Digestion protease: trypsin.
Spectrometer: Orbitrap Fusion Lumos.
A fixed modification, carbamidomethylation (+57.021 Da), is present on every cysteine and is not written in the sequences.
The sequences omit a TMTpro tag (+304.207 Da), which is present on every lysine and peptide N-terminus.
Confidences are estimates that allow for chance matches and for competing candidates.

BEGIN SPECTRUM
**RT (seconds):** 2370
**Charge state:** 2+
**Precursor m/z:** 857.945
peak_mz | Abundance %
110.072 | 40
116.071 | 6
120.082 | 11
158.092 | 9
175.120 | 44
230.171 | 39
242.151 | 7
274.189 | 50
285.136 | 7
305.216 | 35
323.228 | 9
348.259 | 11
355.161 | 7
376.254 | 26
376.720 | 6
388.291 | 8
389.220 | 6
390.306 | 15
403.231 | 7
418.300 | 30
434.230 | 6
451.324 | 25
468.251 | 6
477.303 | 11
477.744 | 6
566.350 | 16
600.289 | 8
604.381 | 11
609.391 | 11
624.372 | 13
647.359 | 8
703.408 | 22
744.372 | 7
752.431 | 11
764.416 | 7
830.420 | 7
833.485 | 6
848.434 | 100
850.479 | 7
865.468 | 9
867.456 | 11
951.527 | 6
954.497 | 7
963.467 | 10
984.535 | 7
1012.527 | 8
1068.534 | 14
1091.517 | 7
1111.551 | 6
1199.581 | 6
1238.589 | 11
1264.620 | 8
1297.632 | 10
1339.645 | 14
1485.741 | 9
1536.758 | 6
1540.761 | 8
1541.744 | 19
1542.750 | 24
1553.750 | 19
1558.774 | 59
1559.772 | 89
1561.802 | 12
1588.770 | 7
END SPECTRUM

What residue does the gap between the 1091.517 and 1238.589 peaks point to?
A residue mass of 147.068, that of phenylalanine (F), matches the observed gap of 147.072.

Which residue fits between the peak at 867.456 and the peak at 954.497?
Delta = 87.041; match: serine (S) (residue mass 87.032).

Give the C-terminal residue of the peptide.
Arginine (R).

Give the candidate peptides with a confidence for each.
ATFQDSNMLEVR (0.99)

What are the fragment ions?
120.08 imm(F) | 158.09 y1-NH3 | 175.12 y1 | 274.19 y2 | 305.22 tag ion | 348.26 a1 | 376.25 b1 | 403.23 y3 | 477.30 b2 | 624.37 b3 | 647.36 y5 | 744.37 y6-NH3 | 752.43 b4 | 830.42 y7-H2O | 848.43 y7 | 867.46 b5 | 954.50 b6 | 963.47 y8 | 1068.53 b7 | 1091.52 y9 | 1199.58 b8 | 1238.59 y10 | 1339.65 y11 | 1540.76 b11

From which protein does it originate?
Dihydroorotate dehydrogenase (quinone), mitochondrial (Dhodh, O35435), residues 70 to 81.

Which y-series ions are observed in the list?
y1, y2, y3, y5, y7, y8, y9, y10 and y11.

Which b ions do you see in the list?
b1, b2, b3, b4, b5, b6, b7, b8 and b11.